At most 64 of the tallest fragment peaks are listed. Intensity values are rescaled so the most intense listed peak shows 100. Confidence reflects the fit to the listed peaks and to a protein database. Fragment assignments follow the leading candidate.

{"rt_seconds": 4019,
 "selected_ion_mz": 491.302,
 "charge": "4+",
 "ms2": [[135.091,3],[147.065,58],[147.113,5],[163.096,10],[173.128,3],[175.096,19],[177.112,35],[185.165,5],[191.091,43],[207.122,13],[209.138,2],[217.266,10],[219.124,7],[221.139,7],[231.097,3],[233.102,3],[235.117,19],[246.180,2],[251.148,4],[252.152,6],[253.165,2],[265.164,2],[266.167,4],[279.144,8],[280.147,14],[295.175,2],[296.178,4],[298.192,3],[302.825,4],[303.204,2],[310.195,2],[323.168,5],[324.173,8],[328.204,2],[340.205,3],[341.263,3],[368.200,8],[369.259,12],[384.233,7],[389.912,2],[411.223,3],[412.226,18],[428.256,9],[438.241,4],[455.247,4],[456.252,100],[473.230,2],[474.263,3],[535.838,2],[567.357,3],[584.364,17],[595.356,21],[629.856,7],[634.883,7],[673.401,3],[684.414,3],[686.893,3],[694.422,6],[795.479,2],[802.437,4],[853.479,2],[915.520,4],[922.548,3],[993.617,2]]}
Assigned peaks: 147.113 y1; 246.180 y2; 303.204 y3; 341.263 a3; 369.259 b3; 389.912 y11+++; 535.838 y10++; 567.357 a5; 584.364 y11++; 595.356 b5; 629.856 b11-NH3++; 634.883 y12++; 684.414 y13++; 694.422 b6; 795.479 b7
Assignment: RVLPEVTPNRLASIIGVK
Certainty: 0.90
Not ruled out: -
Elemental formula: C88H156N26O24; Share of listed intensity explained: 16%; Cleavages seen: 8 of 17; Observed mass: 1961.179 Da; Stretches of unproven order: R1-L3, P4-E5, N9-I15

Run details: Taxonomy: Mus musculus. Recorded for this sample: strain: NRAS-mutated mouse melanoma cells; material: cultured melanoma cells; medium: HAM F-12 with 10% fetal bovine serum; extract: anti-ARAF immunoprecipitation, on-bead tryptic digest. Proteins were cut into peptides with trypsin. Peptides were fragmented with HCD and the spectra were recorded on Q Exactive HF-X.